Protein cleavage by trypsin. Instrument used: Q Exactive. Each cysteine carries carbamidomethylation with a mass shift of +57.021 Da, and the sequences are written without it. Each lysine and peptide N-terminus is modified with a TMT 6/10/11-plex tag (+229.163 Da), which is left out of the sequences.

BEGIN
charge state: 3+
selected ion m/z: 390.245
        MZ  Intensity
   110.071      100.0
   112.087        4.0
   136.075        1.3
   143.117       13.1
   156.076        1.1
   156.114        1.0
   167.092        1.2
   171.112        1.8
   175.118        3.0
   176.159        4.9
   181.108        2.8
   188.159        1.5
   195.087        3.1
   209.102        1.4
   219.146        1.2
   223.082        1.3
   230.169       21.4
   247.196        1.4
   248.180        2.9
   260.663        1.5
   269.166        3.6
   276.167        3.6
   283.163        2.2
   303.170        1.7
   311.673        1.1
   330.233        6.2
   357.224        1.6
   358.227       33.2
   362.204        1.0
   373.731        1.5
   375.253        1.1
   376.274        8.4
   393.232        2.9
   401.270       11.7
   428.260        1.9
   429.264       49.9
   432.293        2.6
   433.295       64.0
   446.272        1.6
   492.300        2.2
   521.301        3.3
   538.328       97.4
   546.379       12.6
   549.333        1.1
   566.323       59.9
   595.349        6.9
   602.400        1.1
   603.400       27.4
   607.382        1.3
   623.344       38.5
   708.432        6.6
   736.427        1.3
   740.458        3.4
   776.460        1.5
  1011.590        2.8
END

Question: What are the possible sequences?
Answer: QAHGIGK
Estimated confidence: near certain, 99%

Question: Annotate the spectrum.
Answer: 110.071 -> imm(H), 538.328 -> a3, 433.295 -> y2, 566.323 -> b3, 429.264 -> b2, 623.344 -> b4, 358.227 -> b1, 603.400 -> y4, 230.169 -> cleaved tag, 143.117 -> internal-GI-CO, 546.379 -> y3, 401.270 -> a2, 376.274 -> y1, 595.349 -> a4, 708.432 -> a5, 330.233 -> a1, 740.458 -> y5, 195.087 -> internal-HG, 181.108 -> internal-AH-CO, 171.112 -> internal-GI, 303.170 -> b4-H2O^2+, 209.102 -> internal-AH, 736.427 -> b5, 167.092 -> internal-HG-CO